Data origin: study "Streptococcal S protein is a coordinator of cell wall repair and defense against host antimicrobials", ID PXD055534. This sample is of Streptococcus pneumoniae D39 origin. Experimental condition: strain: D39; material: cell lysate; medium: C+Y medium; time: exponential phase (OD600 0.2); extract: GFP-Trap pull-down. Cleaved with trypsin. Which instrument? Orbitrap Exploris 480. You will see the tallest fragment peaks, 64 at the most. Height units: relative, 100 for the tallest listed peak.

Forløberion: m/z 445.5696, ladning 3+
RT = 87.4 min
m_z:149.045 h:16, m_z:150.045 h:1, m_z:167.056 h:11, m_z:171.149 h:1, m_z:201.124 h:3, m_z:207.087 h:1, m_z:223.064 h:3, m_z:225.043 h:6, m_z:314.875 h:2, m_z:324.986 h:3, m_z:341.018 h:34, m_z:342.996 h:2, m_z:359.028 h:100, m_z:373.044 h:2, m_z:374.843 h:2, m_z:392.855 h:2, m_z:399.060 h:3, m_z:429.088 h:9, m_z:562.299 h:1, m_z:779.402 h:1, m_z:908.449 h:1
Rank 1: DIVVEFDVRDK
Match confidence: 60%
Could also be: none
Precursor neutral mass: 1333.687 Da
Explained peaks: 779.40: y6, 908.45: y7 +E, 201.12: a2